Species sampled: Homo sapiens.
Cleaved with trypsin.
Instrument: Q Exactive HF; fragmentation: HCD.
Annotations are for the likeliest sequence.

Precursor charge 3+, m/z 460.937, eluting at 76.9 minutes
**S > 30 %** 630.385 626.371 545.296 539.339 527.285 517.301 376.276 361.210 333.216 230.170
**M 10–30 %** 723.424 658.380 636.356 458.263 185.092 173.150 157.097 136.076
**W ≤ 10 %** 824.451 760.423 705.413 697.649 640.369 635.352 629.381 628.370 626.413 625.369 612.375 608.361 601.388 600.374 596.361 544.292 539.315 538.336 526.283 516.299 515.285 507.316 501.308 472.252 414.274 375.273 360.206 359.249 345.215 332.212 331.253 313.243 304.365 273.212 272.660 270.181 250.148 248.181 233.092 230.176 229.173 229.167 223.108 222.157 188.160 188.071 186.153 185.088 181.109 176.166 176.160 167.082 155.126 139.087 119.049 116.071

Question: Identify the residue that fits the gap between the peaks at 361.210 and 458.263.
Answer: The interval measures 97.053 and matches proline (P), residue mass 97.053.

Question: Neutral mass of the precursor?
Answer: 1379.789 Da; that is (m/z − 1.00728) times 3.

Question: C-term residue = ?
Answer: It is lysine (K).

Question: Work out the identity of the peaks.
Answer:
376.276  y1+ +K(+229.16)
539.339  y2+ +Y
626.371  y3+ +S
723.424  y4+ +P
361.210  b1+ +(+229.16)-M
458.263  b2+ +P
545.296  b3+ +S
658.380  b4+ +L
359.249  y1-NH3+
608.361  y3-H2O+
705.413  y4-H2O+
527.285  b3-H2O+
640.369  b4-H2O+
824.451  b6-H2O+
333.216  a1+
517.301  a3+
630.385  a4+
157.097  int PS-CO
167.082  int PS-H2O
185.092  int PS
136.076  imm(Y)
230.170  cleaved tag

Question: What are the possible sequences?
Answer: (+229.16)-MPSLPSYK(+229.16) - firm, 99%

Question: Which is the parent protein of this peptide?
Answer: Transketolase (TKT, P29401), residues 303 to 310.

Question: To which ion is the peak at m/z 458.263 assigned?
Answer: Assignment for m/z 458.263: b2+, i.e. the first 2 residues (MP), charge 1+.